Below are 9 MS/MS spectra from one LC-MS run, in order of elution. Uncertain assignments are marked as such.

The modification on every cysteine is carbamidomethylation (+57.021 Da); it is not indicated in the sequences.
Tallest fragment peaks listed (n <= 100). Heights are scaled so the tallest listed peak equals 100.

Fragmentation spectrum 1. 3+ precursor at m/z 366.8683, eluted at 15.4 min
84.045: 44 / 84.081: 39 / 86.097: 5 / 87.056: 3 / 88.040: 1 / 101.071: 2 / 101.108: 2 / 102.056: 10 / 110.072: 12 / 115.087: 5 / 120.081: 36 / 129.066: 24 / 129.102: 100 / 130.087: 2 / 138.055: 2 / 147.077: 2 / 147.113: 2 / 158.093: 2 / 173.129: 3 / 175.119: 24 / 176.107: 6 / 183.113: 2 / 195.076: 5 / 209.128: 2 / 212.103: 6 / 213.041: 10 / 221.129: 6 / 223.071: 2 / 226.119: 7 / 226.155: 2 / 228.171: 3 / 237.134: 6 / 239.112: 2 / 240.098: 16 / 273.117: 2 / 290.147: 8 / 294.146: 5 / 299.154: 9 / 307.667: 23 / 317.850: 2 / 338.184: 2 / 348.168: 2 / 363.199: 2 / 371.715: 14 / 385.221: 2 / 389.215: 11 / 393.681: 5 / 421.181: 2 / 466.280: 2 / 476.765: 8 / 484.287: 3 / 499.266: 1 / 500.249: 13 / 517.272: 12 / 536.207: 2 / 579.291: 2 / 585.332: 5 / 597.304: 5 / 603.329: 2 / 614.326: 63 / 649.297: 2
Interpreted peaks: 175.119 is y1+ +R | 290.147 is y2+ +D | 389.215 is y3+ +V | 517.272 is y4+ +Q | 614.326 is y5+ +P | 307.667 is y5++ | 371.715 is y6++ +K | 158.093 is y1-NH3+ | 273.117 is y2-NH3+ | 499.266 is y4-H2O+ | 500.249 is y4-NH3+ | 597.304 is y5-NH3+ | 299.154 is y5-NH3++ | 363.199 is y6-NH3++ | 476.765 is y8-NH3++ | 240.098 is b2-H2O+ | 102.056 is a1+ | 84.045 is Imm-E-H2O | 84.081 is Imm-K-NH3 | 88.040 is Imm-D | 101.071 is Imm-Q | 101.108 is Imm-K
Sequence: EQVKPQVDR
Probability correct: 0.98
Share of listed intensity explained: 52%
Bond coverage: 6 of 8
From protein: Adenosylhomocysteinase (DPMN_193102, A0A9D3Y3L3)
Organism: Dreissena polymorpha

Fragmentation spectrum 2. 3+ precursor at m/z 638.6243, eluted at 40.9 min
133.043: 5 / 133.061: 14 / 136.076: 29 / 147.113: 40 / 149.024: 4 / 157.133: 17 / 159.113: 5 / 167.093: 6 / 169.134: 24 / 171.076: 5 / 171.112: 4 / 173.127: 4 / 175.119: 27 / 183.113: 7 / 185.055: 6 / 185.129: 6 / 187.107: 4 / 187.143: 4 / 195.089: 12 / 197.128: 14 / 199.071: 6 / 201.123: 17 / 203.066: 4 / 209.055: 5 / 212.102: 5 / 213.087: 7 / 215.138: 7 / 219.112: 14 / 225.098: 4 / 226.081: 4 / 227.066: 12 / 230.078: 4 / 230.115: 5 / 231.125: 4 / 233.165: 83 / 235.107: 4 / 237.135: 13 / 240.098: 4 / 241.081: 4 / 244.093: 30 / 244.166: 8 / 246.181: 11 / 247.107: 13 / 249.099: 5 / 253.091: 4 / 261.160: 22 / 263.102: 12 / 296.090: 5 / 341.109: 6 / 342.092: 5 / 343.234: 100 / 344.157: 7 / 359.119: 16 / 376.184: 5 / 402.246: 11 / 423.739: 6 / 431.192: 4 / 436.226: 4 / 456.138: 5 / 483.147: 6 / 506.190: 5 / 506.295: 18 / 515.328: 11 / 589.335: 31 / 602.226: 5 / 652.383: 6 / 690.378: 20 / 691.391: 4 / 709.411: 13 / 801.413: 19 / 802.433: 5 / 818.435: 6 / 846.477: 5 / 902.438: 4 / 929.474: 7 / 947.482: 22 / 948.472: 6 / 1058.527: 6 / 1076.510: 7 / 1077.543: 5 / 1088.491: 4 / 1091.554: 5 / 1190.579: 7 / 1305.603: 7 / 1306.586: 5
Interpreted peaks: -
Sequence: unidentified

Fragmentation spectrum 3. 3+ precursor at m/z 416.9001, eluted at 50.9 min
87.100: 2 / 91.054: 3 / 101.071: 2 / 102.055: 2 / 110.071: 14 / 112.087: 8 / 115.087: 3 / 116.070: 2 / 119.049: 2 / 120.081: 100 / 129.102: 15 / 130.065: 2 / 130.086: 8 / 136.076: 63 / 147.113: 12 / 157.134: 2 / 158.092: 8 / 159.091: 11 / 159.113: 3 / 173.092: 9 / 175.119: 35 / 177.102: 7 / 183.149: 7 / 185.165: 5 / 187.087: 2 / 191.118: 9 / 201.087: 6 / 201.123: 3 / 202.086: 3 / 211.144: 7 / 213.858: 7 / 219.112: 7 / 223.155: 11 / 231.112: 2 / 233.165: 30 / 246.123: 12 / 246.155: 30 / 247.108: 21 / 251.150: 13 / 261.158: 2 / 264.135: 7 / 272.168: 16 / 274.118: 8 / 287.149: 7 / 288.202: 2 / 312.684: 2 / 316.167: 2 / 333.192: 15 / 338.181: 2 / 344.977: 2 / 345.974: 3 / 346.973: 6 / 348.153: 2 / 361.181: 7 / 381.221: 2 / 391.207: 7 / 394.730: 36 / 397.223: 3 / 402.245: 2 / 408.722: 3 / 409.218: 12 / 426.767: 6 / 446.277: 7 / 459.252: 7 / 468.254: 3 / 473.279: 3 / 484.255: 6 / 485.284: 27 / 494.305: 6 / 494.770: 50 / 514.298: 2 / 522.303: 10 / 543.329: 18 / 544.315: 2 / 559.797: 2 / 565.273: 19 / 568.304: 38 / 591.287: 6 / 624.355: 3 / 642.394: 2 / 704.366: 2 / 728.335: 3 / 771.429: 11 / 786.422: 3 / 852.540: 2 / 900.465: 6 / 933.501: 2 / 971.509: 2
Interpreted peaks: 175.119 is y1+ +R | 485.284 is y4+ +PNV | 394.730 is y6++ +FR | 459.252 is y7++ +E | 494.770 is y8++ +A | 568.304 is y9++ +F | 261.158 is b2+ +LF | 158.092 is y1-NH3+ | 468.254 is y4-NH3+ | 624.355 is y5-NH3+ | 312.684 is y5-NH3++ | 771.429 is y6-NH3+ | 900.465 is y7-NH3+ | 971.509 is y8-NH3+ | 233.165 is a2+ | 173.092 is int AE-CO | 191.118 is int FA-CO | 201.087 is int AE | 219.112 is int FA | 348.153 is int FAE | 102.055 is Imm-E | 112.087 is Imm-R-NH3 | 120.081 is Imm-F
Sequence: LFAEFRPNVR
Probability correct: 0.98
Share of listed intensity explained: 46%
Bond coverage: 6 of 9
From protein: Uncharacterized protein (DPMN_003935, A0A9D4MMN9)
Organism: Dreissena polymorpha

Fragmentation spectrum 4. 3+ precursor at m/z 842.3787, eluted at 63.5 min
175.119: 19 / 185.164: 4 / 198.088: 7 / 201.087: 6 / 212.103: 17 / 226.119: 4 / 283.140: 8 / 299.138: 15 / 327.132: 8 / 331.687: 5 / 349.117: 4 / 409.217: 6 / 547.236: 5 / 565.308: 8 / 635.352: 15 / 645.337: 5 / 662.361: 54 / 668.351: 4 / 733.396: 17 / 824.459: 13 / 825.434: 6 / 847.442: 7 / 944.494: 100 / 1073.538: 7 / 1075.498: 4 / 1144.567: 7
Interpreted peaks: 175.119 is y1+ +R | 409.217 is y3+ +YA | 565.308 is y5+ +GV | 662.361 is y6+ +P | 331.687 is y6++ | 733.396 is y7+ +A | 847.442 is y8+ +N | 944.494 is y9+ +P | 1073.538 is y10+ +E | 1144.567 is y11+ +A | 327.132 is b2+ +YY | 645.337 is y6-NH3+ | 299.138 is a2+ | 201.087 is int AE | 212.103 is int PN | 226.119 is int APG | 283.140 is int PNA
Sequence: YYVM(ox)GATSFGAGCAEPNAPGVYAR
Probability correct: 0.90
Share of listed intensity explained: 83%
Bond coverage: 10 of 23
From protein: Peptidase S1 domain-containing protein (DPMN_026703, A0A9D4RDS5)
Organism: Dreissena polymorpha

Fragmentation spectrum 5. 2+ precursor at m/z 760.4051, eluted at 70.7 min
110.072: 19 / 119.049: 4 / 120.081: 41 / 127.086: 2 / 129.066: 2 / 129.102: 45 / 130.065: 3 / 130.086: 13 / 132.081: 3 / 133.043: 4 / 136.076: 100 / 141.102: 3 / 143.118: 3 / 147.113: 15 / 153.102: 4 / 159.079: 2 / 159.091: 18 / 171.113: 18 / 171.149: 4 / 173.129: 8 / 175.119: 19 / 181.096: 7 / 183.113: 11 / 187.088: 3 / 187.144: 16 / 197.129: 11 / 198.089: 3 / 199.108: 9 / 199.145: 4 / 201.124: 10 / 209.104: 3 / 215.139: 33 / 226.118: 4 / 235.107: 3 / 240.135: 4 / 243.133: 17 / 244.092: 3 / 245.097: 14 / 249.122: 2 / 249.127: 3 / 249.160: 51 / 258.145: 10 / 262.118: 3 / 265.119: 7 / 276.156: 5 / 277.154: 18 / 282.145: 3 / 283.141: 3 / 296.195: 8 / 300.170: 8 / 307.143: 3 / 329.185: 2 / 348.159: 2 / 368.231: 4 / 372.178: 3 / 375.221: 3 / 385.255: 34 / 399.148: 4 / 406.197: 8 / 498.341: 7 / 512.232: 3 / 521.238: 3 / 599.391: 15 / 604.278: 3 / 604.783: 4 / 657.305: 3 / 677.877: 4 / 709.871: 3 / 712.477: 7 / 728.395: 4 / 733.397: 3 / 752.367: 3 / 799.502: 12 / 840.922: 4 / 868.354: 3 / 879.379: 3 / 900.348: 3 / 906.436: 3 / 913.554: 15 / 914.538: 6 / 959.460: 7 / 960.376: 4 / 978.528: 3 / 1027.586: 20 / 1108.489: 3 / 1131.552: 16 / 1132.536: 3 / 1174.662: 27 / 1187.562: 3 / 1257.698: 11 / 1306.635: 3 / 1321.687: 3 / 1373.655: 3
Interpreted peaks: 175.119 is y1+ +R | 385.255 is y3+ +PI | 498.341 is y4+ +L | 599.391 is y5+ +T | 712.477 is y6+ +I | 799.502 is y7+ +S | 913.554 is y8+ +N | 1027.586 is y9+ +N | 1174.662 is y10+ +F | 1321.687 is y11+ +M(ox) | 709.871 is y12++ +P | 199.108 is b2+ +TP | 368.231 is y3-NH3+ | 1257.698 is y11-CH4SO+ | 677.877 is y12-CH4SO++ | 181.096 is b2-H2O+ | 282.145 is b3-CH4SO+ | 657.305 is b6-CH4SO+ | 171.113 is a2+ | 120.081 is Imm-F
Sequence: TPM(ox)FNNSITLPIR
Probability correct: 0.90
Share of listed intensity explained: 30%
Bond coverage: 11 of 12
From protein: Transcobalamin-like C-terminal domain-containing protein (DPMN_089122, A0A9D4KVD0)
Organism: Dreissena polymorpha

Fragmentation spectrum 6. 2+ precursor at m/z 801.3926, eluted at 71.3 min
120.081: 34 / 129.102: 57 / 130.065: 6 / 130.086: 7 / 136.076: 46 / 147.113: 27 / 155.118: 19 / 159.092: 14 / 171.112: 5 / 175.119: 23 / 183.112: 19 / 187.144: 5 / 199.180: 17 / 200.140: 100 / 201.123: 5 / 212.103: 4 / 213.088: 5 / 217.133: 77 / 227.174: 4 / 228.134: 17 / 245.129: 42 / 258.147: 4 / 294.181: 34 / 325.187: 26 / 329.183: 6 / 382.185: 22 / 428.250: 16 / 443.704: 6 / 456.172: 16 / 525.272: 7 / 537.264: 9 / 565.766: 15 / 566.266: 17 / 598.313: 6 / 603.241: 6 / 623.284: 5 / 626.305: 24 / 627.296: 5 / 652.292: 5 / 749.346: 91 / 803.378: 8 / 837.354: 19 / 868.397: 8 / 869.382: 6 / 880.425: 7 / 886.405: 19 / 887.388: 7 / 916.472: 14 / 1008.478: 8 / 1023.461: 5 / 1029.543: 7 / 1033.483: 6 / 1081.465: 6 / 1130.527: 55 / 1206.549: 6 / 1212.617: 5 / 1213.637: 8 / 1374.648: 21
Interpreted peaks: 147.113 is y1+ +K | 294.181 is y2+ +F | 537.264 is y4+ +QD | 652.292 is y5+ +D | 749.346 is y6+ +P | 886.405 is y7+ +H | 443.704 is y7++ | 1033.483 is y8+ +F | 1130.527 is y9+ +P | 565.766 is y9++ | 1374.648 is y11+ +PF | 228.134 is b2+ +NL | 325.187 is b3+ +P | 129.102 is y1-H2O+ | 130.086 is y1-NH3+ | 868.397 is y7-H2O+ | 869.382 is y7-NH3+ | 200.140 is a2+ | 213.088 is int PD | 217.133 is int PF-CO | 245.129 is int PF | 382.185 is int PFH | 456.172 is int PDQD | 603.241 is int PDQDF | 626.305 is int PFPFH | 120.081 is Imm-F | 566.266 is y9++ iso1
Sequence: NLPFPFHPDQDFK
Probability correct: 0.99
Share of listed intensity explained: 70%
Bond coverage: 10 of 12
From protein: Galectin (DPMN_087445, A0A9D4KU84)
Organism: Dreissena polymorpha

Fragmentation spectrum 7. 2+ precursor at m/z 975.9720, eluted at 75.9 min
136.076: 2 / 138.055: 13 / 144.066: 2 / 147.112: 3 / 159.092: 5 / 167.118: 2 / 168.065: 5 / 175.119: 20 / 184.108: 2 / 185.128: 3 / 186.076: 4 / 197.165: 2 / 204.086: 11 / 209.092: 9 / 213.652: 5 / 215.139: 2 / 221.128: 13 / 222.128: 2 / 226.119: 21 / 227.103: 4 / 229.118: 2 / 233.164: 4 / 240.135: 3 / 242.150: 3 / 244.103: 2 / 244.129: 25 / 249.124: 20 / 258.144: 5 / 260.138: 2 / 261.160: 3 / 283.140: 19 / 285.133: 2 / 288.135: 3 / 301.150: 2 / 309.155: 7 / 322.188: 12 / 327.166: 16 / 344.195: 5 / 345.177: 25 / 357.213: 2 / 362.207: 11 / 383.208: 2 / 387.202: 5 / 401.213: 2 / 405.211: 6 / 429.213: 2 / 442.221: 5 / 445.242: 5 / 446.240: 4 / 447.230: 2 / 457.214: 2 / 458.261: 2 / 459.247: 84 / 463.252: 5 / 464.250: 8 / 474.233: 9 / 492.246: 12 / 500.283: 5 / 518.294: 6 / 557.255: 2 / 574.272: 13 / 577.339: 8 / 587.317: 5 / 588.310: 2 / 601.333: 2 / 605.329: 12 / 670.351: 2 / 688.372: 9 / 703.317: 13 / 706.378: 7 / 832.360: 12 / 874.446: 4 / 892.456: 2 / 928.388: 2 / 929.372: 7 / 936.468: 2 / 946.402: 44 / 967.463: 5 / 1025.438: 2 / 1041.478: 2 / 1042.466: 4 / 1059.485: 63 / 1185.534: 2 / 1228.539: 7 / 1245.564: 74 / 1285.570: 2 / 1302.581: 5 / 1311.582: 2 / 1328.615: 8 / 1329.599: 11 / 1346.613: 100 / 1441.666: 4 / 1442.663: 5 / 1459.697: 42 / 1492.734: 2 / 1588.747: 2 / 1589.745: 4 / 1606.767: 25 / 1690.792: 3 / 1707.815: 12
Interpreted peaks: 175.119 is y1+ +R | 322.188 is y2+ +F | 459.247 is y3+ +H | 574.272 is y4+ +D | 703.317 is y5+ +E | 832.360 is y6+ +E | 946.402 is y7+ +N | 1059.485 is y8+ +L | 1245.564 is y9+ +W | 1346.613 is y10+ +T | 1459.697 is y11+ +L | 1606.767 is y12+ +F | 1707.815 is y13+ +T | 244.129 is b2+ +DK | 345.177 is b3+ +T | 492.246 is b4+ +F | 605.329 is b5+ +L | 706.378 is b6+ +T | 892.456 is b7+ +W | 442.221 is y3-NH3+ | 928.388 is y7-H2O+ | 929.372 is y7-NH3+ | 1041.478 is y8-H2O+ | 1042.466 is y8-NH3+ | 1228.539 is y9-NH3+ | 1329.599 is y10-NH3+ | 1442.663 is y11-NH3+ | 1588.747 is y12-H2O+ | 1589.745 is y12-NH3+ | 1690.792 is y13-NH3+ | 226.119 is b2-H2O+ | 227.103 is b2-NH3+ | 327.166 is b3-H2O+ | 474.233 is b4-H2O+ | 587.317 is b5-H2O+ | 688.372 is b6-H2O+ | 874.446 is b7-H2O+ | 464.250 is a4+ | 577.339 is a5+ | 967.463 is precursor-NH3++ | 215.139 is int LT | 221.128 is int TF-CO | 233.164 is int FL-CO | 249.124 is int TF | 260.138 is int TW-CO | 261.160 is int FL | 285.133 is int HF | 288.135 is int TW | 344.195 is int TFL-H2O | 362.207 is int TFL | 463.252 is int TFLT | 159.092 is Imm-W
Sequence: DKTFLTWLNEEDHFR
Probability correct: 0.99
Share of listed intensity explained: 82%
Bond coverage: 13 of 14
From protein: Arginine kinase (DPMN_045310, A0A9D4I1A3)
Organism: Dreissena polymorpha

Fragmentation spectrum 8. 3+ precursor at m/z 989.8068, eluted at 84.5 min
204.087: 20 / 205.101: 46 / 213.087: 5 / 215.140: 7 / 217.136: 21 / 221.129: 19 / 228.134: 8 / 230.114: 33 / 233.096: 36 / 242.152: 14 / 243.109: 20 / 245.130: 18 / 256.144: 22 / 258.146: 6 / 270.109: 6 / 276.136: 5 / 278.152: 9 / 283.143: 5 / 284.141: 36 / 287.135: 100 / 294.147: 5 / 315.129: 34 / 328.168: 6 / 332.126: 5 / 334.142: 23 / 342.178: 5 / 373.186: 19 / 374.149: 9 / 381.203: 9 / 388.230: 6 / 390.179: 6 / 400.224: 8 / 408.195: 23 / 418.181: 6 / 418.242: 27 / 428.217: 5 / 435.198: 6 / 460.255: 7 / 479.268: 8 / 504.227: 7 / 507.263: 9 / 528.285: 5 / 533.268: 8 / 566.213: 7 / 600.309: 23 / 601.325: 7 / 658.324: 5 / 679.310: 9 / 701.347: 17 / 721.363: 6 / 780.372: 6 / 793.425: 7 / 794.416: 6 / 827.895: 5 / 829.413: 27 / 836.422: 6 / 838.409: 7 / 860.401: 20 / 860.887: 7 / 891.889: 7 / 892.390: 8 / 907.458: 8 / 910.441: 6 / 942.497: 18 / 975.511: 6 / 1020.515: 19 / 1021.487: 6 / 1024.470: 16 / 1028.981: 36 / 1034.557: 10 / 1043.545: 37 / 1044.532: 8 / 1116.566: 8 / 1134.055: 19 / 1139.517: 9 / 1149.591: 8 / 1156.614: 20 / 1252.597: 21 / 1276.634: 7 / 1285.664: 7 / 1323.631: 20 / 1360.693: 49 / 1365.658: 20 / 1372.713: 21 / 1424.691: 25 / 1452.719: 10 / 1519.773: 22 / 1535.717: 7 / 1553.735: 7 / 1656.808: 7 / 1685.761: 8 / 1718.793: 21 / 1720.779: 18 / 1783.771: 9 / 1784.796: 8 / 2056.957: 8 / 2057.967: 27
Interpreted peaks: 418.242 is y3+ +KDR | 533.268 is y4+ +D | 793.425 is y6+ +FI | 1034.557 is y8+ +QL | 1149.591 is y9+ +D | 1365.658 is y11+ +SE | 1452.719 is y12+ +S | 1553.735 is y13+ +T | 2056.957 is y17+ | 1028.981 is y17++ | 1134.055 is y19++ +PL | 230.114 is b2+ +TQ | 287.135 is b3+ +G | 418.181 is b4+ +M | 400.224 is y3-H2O+ | 1535.717 is y13-H2O+ | 1424.691 is y24-H2O++ | 213.087 is b2-NH3+ | 270.109 is b3-NH3+ | 390.179 is a4+ | 373.186 is int PFQ | 504.227 is int PFQM
Sequence: TQGMPWPLPFQMTSSEDQLFIDKDR
Probability correct: 0.99
Share of listed intensity explained: 27%
Bond coverage: 13 of 24
From protein: Beta-hexosaminidase (DPMN_038219, A0A9D4MGN2)
Organism: Dreissena polymorpha

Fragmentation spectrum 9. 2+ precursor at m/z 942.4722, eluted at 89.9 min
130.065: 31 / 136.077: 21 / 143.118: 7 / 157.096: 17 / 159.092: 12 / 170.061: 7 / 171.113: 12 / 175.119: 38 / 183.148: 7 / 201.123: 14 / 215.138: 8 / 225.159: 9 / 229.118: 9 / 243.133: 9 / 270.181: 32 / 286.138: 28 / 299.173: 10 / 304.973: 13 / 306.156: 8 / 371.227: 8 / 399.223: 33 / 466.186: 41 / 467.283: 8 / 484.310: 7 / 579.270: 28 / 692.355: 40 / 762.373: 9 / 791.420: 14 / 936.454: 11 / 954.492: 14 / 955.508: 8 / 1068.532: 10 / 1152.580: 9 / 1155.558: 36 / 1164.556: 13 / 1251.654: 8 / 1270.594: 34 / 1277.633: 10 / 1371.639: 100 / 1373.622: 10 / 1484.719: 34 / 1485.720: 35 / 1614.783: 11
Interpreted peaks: -
Sequence: unknown
Seems to contain ions of: IGVELTDSNYVLLCMR (2+), giving 171.113 is b2+ | 175.119 is y1+ | 270.181 is b3+ | 399.223 is b4+ | 579.270 is y4+ | 692.355 is y5+ | 954.492 is y7+ | 1068.532 is y8+ | 1155.558 is y9+ | 1270.594 is y10+ | 1371.639 is y11+ | 1484.719 is y12+

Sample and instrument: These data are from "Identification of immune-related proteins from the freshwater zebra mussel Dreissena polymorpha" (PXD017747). The sample was obtained from Dreissena polymorpha. The digestion used trypsin. Instrument | Q Exactive HF.